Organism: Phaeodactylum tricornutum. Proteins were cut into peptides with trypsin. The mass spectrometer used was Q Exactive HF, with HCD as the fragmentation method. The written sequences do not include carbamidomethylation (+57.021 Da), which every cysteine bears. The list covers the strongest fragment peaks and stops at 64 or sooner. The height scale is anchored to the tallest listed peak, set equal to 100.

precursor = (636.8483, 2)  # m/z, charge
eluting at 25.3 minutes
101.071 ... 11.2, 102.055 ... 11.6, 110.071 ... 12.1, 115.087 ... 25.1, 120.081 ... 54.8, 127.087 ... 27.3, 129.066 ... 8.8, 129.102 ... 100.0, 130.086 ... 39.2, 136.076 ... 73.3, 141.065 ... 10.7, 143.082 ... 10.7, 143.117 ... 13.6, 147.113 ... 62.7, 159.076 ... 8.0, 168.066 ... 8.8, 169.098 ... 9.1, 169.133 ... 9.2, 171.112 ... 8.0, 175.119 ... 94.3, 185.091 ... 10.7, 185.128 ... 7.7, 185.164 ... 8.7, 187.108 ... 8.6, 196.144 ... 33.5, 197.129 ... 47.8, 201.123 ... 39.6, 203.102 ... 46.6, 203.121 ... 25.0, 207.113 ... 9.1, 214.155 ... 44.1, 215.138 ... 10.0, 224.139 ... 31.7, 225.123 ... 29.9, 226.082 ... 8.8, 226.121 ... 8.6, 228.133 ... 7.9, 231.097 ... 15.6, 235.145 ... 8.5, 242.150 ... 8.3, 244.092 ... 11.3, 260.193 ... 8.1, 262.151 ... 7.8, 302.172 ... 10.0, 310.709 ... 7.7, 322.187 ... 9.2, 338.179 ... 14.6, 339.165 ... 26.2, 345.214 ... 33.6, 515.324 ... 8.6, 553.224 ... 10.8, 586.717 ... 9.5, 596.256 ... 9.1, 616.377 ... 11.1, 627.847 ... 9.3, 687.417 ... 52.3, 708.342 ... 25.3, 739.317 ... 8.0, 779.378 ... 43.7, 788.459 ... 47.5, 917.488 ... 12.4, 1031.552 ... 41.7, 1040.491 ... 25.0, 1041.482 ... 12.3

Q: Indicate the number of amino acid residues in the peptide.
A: Peptide length = 12 residues.

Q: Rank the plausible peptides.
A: QLNETATAAVVR
Confidence: 99%

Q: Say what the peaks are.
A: 175.119 [y1+ +R] | 515.324 [y5+] | 616.377 [y6+ +T] | 687.417 [y7+ +A] | 788.459 [y8+ +T] | 917.488 [y9+ +E] | 1031.552 [y10+ +N] | 242.150 [b2+ +QL] | 224.139 [b2-H2O+] | 225.123 [b2-NH3+] | 338.179 [b3-H2O+] | 339.165 [b3-NH3+] | 101.071 [a1+] | 214.155 [a2+] | 627.847 [parent-H2O++] | 102.055 [immonium E]

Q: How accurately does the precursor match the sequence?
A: The theoretical m/z is 636.8490, which gives an error of -1.0 ppm.

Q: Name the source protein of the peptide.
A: Protein kinase domain-containing protein (PHATRDRAFT_23694, B7GCQ5), residues 111 to 122.

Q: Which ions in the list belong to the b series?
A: b2.

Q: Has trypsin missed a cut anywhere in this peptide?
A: Zero missed sites.